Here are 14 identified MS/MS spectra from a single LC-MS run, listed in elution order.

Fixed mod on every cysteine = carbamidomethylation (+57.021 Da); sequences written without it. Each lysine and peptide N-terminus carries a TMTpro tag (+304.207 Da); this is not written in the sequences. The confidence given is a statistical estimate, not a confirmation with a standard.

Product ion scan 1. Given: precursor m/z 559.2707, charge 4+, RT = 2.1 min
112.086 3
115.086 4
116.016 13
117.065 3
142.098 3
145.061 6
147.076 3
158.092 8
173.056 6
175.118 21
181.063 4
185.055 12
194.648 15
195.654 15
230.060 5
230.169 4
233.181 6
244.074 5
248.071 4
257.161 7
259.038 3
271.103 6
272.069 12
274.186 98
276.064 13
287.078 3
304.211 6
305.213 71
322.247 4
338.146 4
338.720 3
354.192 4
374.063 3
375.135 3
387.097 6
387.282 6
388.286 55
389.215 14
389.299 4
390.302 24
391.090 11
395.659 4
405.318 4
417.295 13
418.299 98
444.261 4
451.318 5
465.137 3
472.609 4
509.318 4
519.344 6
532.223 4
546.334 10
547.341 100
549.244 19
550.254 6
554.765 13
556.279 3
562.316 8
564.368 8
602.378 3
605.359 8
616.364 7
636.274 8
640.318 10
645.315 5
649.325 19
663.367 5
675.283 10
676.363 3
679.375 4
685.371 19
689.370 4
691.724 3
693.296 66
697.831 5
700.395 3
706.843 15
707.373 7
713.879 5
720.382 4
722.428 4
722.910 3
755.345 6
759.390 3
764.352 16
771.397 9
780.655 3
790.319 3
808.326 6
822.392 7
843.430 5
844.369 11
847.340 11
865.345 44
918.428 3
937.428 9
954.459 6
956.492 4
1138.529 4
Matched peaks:
- 112.086: imm. R-NH3
- 117.065: GS-CO internal
- 145.061: GS internal
- 158.092: y1-NH3
- 173.056: GD internal
- 175.118: y1
- 230.060: SC-H2O internal
- 248.071: SC internal
- 257.161: y2-NH3
- 274.186: y2
- 276.064: CD internal
- 305.213: intact tag
- 338.146: y6-H2O++
- 375.135: CDV internal
- 389.215: y3
- 390.302: a1
- 391.090: CDD internal
- 395.659: y7-H2O++
- 418.299: b1
- 519.344: a2
- 532.223: y4-NH3
- 547.341: b2
- 549.244: y4
- 554.765: precursor-H2O++++
- 605.359: DKG internal
- 636.274: y5
- 640.318: y9-H2O++
- 649.325: y9++
- 663.367: DDK internal
- 675.283: y6-H2O
- 676.363: b6-H2O++
- 679.375: a3
- 685.371: b6++
- 689.370: b3-H2O
- 693.296: y6
- 697.831: y10-H2O++
- 706.843: y10++
- 707.373: b3
- 713.879: b7++
- 720.382: DDKG internal
- 755.345: y11-H2O++
- 764.352: y11++
- 771.397: b8++
- 790.319: y7-H2O
- 808.326: y7
- 822.392: b4
- 843.430: b10++
- 844.369: y12++
- 847.340: y8-H2O
- 865.345: y8
- 937.428: b5
Candidate: IECDDKGDGSCDVR (0.99)
Mods: only the fixed ones | Calculated monoisotopic mass: 2233.0600 Da | Matched intensity: 73%

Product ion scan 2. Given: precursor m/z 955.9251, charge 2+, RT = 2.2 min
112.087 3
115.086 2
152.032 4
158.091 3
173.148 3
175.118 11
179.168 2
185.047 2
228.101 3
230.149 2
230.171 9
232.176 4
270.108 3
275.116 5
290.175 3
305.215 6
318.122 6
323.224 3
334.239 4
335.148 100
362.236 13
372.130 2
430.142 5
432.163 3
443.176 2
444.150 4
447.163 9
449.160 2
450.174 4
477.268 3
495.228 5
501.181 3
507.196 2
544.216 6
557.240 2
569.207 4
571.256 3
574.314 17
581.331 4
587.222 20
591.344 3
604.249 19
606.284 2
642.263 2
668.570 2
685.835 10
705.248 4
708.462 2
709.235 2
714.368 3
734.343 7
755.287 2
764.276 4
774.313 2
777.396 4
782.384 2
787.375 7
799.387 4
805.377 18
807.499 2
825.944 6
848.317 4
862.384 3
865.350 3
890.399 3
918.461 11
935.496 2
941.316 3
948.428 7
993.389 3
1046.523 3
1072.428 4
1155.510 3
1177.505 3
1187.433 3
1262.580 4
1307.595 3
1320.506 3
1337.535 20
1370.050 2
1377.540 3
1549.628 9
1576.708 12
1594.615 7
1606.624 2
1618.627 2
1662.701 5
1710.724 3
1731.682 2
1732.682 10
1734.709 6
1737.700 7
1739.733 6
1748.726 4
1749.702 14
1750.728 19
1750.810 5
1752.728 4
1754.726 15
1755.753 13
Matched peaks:
- 112.087: imm. R-NH3
- 158.091: y1-NH3
- 175.118: y1
- 270.108: PGD internal
- 305.215: intact tag
- 318.122: y2-NH3
- 334.239: a1
- 335.148: y2
- 362.236: b1
- 432.163: y3-H2O
- 444.150: PDCA internal
- 450.174: y3
- 507.196: y4
- 557.240: PDCAI internal
- 574.314: b3
- 587.222: y5-NH3
- 604.249: y5
- 734.343: b4
- 764.276: y6
- 787.375: b5-H2O
- 805.377: b5
- 918.461: b6
- 993.389: y8
- 1046.523: b7
- 1177.505: y10
- 1307.595: b9
- 1320.506: y11-NH3
- 1337.535: y11
- 1549.628: y13
- 1576.708: b12
Candidate: GPDCAIQTCPGDCR (0.99)
Mods: only the fixed ones | Calculated monoisotopic mass: 1909.8405 Da | Matched intensity: 51%

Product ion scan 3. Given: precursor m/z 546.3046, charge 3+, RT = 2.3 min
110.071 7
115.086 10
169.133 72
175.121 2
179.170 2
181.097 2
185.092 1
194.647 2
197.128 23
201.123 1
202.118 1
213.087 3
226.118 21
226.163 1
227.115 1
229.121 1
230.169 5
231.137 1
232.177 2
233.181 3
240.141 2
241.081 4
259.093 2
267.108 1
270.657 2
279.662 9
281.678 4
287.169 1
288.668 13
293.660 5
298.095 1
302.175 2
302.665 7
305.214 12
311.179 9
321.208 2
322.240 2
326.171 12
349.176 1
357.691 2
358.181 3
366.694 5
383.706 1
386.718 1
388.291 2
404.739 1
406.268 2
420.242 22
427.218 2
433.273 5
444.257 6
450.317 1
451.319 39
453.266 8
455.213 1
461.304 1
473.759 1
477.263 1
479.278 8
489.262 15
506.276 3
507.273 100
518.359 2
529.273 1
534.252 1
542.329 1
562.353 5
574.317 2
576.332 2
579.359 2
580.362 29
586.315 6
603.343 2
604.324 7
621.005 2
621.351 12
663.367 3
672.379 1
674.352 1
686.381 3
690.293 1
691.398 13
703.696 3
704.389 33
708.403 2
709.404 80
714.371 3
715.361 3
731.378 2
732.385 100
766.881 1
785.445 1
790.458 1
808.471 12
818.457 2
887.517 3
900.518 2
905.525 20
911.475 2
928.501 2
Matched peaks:
- 169.133: PV-CO internal
- 185.092: SP internal
- 197.128: PV internal
- 226.118: PQ internal
- 226.163: y1++
- 241.081: EE-H2O internal
- 259.093: EE internal
- 281.678: y2-H2O++
- 305.214: intact tag
- 326.171: PVE internal
- 404.739: y4++
- 420.242: b1
- 444.257: y5-H2O++
- 451.319: y1
- 453.266: y5++
- 455.213: PVEE internal
- 479.278: a2
- 489.262: b2-H2O
- 507.273: b2
- 562.353: y2-H2O
- 576.332: a3
- 580.362: y2
- 586.315: b3-H2O
- 604.324: b3
- 691.398: y3-H2O
- 704.389: a4
- 709.404: y3
- 714.371: b4-H2O
- 715.361: b4-NH3
- 732.385: b4
- 790.458: y4-H2O
- 808.471: y4
- 887.517: y5-H2O
- 905.525: y5
- 911.475: b6-NH3
- 928.501: b6
Candidate: DSPQPVEEK (0.99)
Mods: only the fixed ones | Calculated monoisotopic mass: 1635.8965 Da | Matched intensity: 79%

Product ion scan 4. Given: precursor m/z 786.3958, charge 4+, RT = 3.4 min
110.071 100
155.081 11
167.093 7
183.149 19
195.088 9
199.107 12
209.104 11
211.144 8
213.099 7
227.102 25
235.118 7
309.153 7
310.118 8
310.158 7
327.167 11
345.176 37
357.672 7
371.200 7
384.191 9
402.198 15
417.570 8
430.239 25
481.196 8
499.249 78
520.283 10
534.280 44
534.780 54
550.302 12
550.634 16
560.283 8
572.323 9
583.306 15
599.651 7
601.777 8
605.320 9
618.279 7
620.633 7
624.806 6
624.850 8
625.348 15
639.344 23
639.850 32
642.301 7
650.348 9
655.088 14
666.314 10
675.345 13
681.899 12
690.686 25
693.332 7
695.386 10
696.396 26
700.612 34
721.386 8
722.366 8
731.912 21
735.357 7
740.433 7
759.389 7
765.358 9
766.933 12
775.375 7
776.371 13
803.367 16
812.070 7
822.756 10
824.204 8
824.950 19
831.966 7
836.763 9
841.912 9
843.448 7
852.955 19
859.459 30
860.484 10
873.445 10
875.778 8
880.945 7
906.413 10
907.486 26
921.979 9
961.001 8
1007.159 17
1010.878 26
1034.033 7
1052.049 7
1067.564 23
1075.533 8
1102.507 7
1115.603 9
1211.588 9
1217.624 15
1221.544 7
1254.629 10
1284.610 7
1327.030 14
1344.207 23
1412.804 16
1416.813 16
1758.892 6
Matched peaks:
- 110.071: imm. H
- 309.153: PGPG internal
- 327.167: y4-H2O
- 345.176: y4
- 384.191: y5-H2O
- 402.198: y5
- 430.239: b5++
- 499.249: y6
- 534.280: b7++
- 534.780: b7++ iso1
- 624.806: y26++++
- 639.344: b9++
- 639.850: b9++ iso1
- 642.301: y14-H2O++
- 693.332: y8
- 766.933: b12++
- 852.955: b14++
- 859.459: b5
- 961.001: b16-H2O++
- 1067.564: b7
- 1075.533: y12
Candidate: REGPDAHPILAADGHPELGPDGHPGPGTA (0.90)
Mods: only the fixed ones | Calculated monoisotopic mass: 3141.5553 Da | Matched intensity: 38%

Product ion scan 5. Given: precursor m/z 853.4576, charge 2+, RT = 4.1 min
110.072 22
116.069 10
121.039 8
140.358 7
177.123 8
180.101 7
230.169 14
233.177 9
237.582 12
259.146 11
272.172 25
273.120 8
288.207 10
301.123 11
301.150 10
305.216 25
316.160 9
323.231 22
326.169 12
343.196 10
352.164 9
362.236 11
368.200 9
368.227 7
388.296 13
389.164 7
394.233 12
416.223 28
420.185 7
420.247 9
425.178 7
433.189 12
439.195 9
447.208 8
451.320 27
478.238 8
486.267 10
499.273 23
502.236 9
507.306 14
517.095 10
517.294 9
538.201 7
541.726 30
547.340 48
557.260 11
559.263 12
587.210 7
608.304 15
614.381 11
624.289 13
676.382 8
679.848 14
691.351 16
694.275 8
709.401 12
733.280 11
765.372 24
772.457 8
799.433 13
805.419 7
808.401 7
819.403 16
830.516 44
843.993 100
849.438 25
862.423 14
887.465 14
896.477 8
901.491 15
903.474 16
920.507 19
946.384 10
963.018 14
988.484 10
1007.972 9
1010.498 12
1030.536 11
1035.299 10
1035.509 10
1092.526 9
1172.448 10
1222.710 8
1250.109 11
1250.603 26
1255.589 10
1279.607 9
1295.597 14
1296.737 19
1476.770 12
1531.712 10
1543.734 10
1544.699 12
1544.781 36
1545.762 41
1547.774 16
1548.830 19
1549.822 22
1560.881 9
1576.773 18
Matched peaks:
- 305.216: intact tag
- 451.320: y1
- 547.340: b2
- 614.381: y2
- 676.382: b3
- 772.457: y4
- 805.419: b4
- 901.491: y5
- 1030.536: y6
- 1035.509: b6
- 1092.526: b7
- 1255.589: b8
Candidate: ELEEETGYK (0.90)
Mods: only the fixed ones | Calculated monoisotopic mass: 1704.9067 Da | Matched intensity: 13%

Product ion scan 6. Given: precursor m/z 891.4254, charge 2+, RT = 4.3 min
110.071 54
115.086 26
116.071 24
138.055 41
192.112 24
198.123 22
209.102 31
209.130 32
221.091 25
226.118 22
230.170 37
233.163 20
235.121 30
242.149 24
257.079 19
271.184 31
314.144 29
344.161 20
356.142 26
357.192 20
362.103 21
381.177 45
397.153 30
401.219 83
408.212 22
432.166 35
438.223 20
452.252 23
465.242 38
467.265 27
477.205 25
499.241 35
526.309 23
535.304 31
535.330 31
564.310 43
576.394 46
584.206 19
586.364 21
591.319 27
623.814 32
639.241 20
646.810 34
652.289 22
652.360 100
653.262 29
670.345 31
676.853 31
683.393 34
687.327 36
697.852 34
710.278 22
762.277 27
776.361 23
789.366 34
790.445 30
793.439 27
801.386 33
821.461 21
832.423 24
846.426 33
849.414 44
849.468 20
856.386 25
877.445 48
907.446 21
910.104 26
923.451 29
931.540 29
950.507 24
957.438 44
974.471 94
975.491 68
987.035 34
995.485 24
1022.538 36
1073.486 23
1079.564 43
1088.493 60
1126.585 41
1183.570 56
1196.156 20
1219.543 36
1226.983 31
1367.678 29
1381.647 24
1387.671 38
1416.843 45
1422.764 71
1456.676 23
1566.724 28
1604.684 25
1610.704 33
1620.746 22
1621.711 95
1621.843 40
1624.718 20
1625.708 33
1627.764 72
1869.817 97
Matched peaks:
- 401.219: y3
- 465.242: b1
- 564.310: b2
- 907.446: b5
- 957.438: y8-NH3
- 974.471: y8
- 1381.647: b9
Candidate: CVEDVSLCNPER (0.90)
Mods: only the fixed ones | Calculated monoisotopic mass: 1780.8409 Da | Matched intensity: 10%

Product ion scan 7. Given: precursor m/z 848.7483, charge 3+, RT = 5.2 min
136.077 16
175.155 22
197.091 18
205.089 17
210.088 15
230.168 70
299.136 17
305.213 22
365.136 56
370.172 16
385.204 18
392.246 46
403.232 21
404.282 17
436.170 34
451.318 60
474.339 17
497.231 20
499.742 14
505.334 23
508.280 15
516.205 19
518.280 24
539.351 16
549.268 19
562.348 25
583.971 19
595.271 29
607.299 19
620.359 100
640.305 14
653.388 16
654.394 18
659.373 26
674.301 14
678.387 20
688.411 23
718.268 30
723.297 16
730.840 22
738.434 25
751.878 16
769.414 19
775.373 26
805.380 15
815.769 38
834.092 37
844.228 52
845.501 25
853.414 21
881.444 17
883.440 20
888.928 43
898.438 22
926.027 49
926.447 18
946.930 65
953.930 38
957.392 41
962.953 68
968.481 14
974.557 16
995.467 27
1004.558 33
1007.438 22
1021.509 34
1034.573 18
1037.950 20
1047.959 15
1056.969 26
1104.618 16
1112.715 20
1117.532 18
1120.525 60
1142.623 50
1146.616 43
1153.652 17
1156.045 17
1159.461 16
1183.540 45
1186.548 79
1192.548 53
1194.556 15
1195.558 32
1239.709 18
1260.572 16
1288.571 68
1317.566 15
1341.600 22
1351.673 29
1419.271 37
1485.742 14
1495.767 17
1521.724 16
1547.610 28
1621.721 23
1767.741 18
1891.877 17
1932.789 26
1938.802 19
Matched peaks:
- 392.246: b1
- 451.318: y1
- 505.334: b2
- 620.359: b3
- 640.305: y8-H2O++
- 653.388: y3
- 805.380: y11++
- 883.440: y5
- 888.928: b12++
- 953.930: y13-H2O++
- 962.953: y13++
- 995.467: y6-NH3
- 1891.877: b13
Candidate: SLDWENPTEREDDSDK (0.99)
Mods: only the fixed ones | Calculated monoisotopic mass: 2543.2273 Da | Matched intensity: 18%

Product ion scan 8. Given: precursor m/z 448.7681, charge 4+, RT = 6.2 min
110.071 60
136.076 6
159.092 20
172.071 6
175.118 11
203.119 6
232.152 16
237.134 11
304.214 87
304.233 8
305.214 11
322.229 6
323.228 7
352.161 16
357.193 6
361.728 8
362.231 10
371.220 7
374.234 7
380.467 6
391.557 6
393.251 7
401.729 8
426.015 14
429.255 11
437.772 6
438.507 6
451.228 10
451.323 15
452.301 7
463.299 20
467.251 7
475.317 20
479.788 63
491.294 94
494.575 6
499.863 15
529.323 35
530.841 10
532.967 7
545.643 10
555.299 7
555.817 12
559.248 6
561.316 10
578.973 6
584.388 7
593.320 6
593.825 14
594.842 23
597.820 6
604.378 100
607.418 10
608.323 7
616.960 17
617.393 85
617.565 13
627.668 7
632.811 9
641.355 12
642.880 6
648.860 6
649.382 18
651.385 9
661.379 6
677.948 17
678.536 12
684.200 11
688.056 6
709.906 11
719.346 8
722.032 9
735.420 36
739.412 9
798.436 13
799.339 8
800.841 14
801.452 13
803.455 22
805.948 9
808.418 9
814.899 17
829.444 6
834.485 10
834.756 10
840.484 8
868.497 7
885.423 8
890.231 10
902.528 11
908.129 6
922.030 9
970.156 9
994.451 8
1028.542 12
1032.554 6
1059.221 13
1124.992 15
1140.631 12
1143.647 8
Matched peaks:
- 110.071: imm. H
- 159.092: imm. W
- 175.118: y1
- 237.134: VH internal
- 304.214: y2++
- 305.214: intact tag
- 352.161: HVD internal
- 361.728: y3++
- 451.228: VHVD internal
- 463.299: a1
- 479.788: y5++
- 491.294: b1
- 529.323: y6++
- 593.320: b7++
- 594.842: y7++
- 604.378: b2
- 607.418: y2
- 642.880: y8-NH3++
- 651.385: y8++
- 735.420: b3
- 834.485: b4
Candidate: WLMVHVDKR (0.99)
Mods: only the fixed ones | Calculated monoisotopic mass: 1791.0475 Da | Matched intensity: 44%

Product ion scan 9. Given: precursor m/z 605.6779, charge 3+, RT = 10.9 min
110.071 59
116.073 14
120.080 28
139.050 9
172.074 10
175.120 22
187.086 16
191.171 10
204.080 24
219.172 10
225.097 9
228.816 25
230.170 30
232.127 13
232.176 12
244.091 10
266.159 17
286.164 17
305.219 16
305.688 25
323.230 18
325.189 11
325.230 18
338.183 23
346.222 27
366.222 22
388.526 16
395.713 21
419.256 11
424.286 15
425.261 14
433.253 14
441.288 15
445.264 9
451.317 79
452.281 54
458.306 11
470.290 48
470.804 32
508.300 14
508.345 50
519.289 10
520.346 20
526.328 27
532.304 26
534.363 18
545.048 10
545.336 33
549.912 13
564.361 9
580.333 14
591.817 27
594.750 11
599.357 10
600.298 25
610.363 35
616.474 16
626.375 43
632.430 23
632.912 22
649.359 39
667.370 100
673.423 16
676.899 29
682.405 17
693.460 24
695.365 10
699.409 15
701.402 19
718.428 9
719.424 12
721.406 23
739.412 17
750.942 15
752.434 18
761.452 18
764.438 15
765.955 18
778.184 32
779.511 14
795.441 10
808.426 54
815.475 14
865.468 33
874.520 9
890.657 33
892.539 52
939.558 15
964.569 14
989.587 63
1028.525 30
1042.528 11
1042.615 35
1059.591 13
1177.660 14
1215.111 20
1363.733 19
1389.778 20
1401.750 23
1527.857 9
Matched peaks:
- 110.071: imm. H
- 120.080: imm. F
- 175.120: y1
- 338.183: LHS internal
- 424.286: a1
- 441.288: y4-NH3
- 452.281: b1
- 458.306: y4
- 545.336: y5
- 580.333: y11-H2O++
- 610.363: a2
- 682.405: y6
- 721.406: b3-H2O
- 739.412: b3
- 808.426: b4-H2O
- 874.520: y8-H2O
- 892.539: y8
- 989.587: y9
- 1059.591: y10-NH3
- 1177.660: y11
- 1363.733: y12
- 1527.857: b11
Candidate: FWTSPPLHSLGLR (0.99)
Mods: only the fixed ones | Calculated monoisotopic mass: 1814.0164 Da | Matched intensity: 27%

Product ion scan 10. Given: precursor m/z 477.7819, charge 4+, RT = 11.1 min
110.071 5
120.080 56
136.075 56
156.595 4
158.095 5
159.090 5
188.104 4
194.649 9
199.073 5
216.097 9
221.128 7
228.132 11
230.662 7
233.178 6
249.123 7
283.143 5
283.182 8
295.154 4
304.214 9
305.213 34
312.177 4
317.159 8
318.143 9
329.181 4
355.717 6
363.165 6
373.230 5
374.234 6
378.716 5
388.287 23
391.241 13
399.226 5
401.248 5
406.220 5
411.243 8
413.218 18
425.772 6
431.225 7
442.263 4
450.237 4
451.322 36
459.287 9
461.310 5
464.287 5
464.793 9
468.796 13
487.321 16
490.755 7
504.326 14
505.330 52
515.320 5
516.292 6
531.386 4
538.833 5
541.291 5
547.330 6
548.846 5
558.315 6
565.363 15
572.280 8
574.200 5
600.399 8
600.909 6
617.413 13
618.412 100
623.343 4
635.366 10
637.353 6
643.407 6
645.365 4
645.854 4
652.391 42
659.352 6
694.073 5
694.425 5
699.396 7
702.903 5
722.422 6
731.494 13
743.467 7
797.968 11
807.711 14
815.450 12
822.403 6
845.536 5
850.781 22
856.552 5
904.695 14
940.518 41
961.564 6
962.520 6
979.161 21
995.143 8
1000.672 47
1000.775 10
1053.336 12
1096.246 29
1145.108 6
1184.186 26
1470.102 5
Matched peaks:
- 120.080: imm. F
- 136.075: imm. Y
- 283.182: y2++
- 305.213: intact tag
- 329.181: INT internal
- 363.165: NTF internal
- 399.226: y4-H2O++
- 442.263: IINT internal
- 451.322: y1
- 487.321: b2-H2O
- 505.330: b2
- 565.363: y2
- 600.399: b3-H2O
- 618.412: b3
- 635.366: y3-NH3
- 637.353: y8-NH3++
- 645.854: y8++
- 652.391: y3
- 731.494: b4
- 815.450: y4
- 845.536: b5
- 962.520: y5
Candidate: SLIINTFYSNK (0.99)
Mods: only the fixed ones | Calculated monoisotopic mass: 1907.1013 Da | Matched intensity: 41%

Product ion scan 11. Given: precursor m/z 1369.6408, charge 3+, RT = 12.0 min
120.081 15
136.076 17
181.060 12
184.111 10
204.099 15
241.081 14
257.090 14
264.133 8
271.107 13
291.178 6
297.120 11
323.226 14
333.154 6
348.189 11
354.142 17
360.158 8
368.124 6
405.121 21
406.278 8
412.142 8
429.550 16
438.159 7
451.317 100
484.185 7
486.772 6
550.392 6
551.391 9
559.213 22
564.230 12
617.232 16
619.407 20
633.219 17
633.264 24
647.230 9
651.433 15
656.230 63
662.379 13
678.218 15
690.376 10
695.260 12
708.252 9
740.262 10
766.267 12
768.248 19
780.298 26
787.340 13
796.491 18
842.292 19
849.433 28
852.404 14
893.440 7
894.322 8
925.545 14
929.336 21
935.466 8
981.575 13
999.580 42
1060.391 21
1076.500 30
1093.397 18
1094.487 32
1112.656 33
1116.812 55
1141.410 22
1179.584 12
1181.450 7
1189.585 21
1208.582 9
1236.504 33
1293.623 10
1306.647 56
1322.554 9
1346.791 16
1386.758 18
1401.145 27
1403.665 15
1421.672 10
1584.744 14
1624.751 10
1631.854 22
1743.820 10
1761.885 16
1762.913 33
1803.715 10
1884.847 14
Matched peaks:
- 120.081: imm. F
- 136.076: imm. Y
- 333.154: GQF internal
- 348.189: SFI internal
- 451.317: y1
- 550.392: y2
- 651.433: y3
- 662.379: a3
- 690.376: b3
- 796.491: y4-H2O
- 925.545: y5-NH3
- 981.575: y6-H2O
- 999.580: y6
- 1076.500: b7-H2O
- 1094.487: b7
- 1112.656: y7
- 1189.585: b8-H2O
- 1306.647: b9
- 1386.758: y10-NH3
- 1401.145: y23++
- 1403.665: b10-H2O
- 1421.672: b10
- 1584.744: b11
- 1624.751: b12-NH3
- 1761.885: y13
- 1884.847: b15
Candidate: QQESDDSLVDYGEGGEGQFNEDGSFIGQYTVK (0.90)
Mods: only the fixed ones | Calculated monoisotopic mass: 4105.9162 Da | Matched intensity: 38%

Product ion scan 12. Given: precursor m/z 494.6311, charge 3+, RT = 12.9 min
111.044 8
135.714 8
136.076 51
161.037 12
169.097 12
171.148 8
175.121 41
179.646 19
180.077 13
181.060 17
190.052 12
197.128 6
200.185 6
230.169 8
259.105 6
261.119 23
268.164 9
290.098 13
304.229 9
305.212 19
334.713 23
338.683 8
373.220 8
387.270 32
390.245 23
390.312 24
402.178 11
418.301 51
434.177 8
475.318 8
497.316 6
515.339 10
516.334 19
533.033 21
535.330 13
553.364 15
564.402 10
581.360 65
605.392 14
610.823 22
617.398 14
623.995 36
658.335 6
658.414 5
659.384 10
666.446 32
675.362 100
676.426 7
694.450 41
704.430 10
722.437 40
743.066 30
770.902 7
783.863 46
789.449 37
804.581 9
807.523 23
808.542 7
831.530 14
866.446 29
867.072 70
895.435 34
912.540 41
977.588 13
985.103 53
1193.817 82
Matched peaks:
- 136.076: imm. Y
- 175.121: y1
- 387.270: y3
- 418.301: b1
- 515.339: y4
- 553.364: a2
- 581.360: b2
- 658.335: y5-NH3
- 666.446: a3
- 675.362: y5
- 676.426: b3-H2O
- 694.450: b3
- 807.523: b4
Candidate: IYLICQIVR (0.99)
Mods: only the fixed ones | Calculated monoisotopic mass: 1480.8760 Da | Matched intensity: 32%

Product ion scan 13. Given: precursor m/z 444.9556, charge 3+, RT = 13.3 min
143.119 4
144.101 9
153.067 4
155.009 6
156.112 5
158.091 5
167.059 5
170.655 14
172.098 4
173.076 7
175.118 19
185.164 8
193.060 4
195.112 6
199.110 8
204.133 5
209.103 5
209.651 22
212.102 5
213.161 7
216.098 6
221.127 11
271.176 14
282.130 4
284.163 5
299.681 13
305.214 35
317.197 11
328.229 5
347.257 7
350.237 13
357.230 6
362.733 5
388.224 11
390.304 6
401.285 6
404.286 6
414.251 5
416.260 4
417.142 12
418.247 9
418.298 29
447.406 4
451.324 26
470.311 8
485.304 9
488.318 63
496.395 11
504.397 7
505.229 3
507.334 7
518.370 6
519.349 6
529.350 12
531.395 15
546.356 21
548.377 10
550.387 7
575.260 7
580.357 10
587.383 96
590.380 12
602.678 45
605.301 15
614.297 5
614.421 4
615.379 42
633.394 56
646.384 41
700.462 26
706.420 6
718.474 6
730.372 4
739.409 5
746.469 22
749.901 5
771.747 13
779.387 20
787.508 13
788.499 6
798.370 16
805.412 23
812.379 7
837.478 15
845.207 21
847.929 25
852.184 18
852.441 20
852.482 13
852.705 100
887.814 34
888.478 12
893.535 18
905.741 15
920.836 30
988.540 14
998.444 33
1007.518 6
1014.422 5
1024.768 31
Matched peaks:
- 158.091: y1-NH3
- 175.118: y1
- 271.176: y2-NH3
- 305.214: intact tag
- 390.304: a1
- 401.285: y3
- 418.298: b1
- 470.311: y4-H2O
- 488.318: y4
- 518.370: a2
- 546.356: b2
- 587.383: y5
- 615.379: b3-H2O
- 633.394: b3
- 700.462: y6
- 718.474: a4
- 746.469: b4
- 787.508: y7
Candidate: IQSLVSILR (0.99)
Mods: only the fixed ones | Calculated monoisotopic mass: 1331.8461 Da | Matched intensity: 31%

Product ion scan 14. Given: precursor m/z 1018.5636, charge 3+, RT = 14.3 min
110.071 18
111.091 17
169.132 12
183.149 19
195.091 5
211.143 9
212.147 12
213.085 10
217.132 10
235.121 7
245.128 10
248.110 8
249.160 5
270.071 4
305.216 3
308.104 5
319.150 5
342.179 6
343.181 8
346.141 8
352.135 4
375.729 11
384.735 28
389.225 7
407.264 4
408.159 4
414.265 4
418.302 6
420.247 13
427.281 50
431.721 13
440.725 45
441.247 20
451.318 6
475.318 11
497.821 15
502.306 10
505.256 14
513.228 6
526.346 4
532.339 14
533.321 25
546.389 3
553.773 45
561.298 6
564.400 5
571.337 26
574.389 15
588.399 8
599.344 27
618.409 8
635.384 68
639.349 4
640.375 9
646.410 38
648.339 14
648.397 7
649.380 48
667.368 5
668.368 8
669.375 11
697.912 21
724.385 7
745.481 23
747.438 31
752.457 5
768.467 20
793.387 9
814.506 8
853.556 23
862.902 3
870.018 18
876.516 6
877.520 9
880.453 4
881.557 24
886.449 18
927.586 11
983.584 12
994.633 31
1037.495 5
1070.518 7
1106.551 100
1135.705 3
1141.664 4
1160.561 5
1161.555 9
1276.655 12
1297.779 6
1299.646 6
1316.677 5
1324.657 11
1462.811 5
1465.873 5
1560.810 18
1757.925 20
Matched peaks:
- 110.071: imm. H
- 183.149: PI-CO internal
- 211.143: PI internal
- 213.085: PD internal
- 217.132: PF-CO internal
- 245.128: PF internal
- 305.216: intact tag
- 342.179: PFP internal
- 375.729: b5-H2O++
- 384.735: b5++
- 431.721: y5-H2O++
- 440.725: y5++
- 441.247: PVPF internal
- 451.318: y1
- 475.318: b2
- 497.821: b7++
- 505.256: y6++
- 546.389: a3
- 553.773: y7++
- 571.337: b8++
- 574.389: b3
- 640.375: b10-H2O++
- 649.380: b10++
- 668.368: y3
- 697.912: b11++
- 747.438: b12++
- 768.467: b5
- 853.556: a6
- 880.453: y5
- 881.557: b6
- 994.633: b7
- 1106.551: y7
- 1141.664: b8
- 1297.779: b10
- 1299.646: y9-NH3
- 1316.677: y9
- 1560.810: y11
Candidate: AVVHGILM[+15.9949]GVPVPFPIPEPDGCK (0.99)
Mods: oxidation on M8 | Calculated monoisotopic mass: 3052.6739 Da | Matched intensity: 51%

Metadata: The sample was sourced from Homo sapiens. Conditions of this sample: run type: fraction series; material: spinal cord tissue; extract: high-pH reversed-phase peptide fraction; fraction: 43. The digest was prepared with trypsin. The instrument in this experiment was Orbitrap Astral; ions were fragmented by HCD.